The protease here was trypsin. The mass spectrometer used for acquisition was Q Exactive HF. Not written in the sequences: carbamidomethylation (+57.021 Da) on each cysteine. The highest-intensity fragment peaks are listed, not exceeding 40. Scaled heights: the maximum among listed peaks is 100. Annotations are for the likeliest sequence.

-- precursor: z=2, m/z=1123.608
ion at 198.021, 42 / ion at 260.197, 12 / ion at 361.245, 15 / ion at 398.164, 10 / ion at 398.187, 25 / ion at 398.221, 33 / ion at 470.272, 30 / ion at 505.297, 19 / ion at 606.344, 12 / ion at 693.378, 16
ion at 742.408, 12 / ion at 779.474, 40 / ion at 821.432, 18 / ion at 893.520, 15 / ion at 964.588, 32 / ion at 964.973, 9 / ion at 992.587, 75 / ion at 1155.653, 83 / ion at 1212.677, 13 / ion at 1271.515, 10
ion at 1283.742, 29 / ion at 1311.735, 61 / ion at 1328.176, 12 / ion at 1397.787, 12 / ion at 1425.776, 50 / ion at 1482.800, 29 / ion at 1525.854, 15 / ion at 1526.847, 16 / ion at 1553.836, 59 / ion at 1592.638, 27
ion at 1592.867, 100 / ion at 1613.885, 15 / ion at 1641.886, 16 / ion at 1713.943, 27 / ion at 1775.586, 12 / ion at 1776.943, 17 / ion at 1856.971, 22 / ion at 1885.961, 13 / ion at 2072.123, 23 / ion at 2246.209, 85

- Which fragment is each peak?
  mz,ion
260.197,y2
361.245,y3
505.297,y5
606.344,y6
693.378,y7
821.432,y9
1776.943,y18
470.272,b4
779.474,b7
893.520,b8
992.587,b9
1155.653,b10
1212.677,b11
1311.735,b12
1425.776,b13
1482.800,b14
1553.836,b15
1885.961,b19
964.588,a9
1283.742,a12
1397.787,a13
1525.854,a15
2246.209,prec
1526.847,a15 iso1

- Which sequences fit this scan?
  {"(+42.01)-AVTRPIVNVYGVNGASTGSTIK": "confident, 99%"}

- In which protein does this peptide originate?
  Putative 60s ribosomal protein L4 (G4VJ35), residues 2 to 23 (other genes whose proteins hold it: 1).

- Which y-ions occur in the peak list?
  y2, y3, y5, y6, y7, y9 and y18.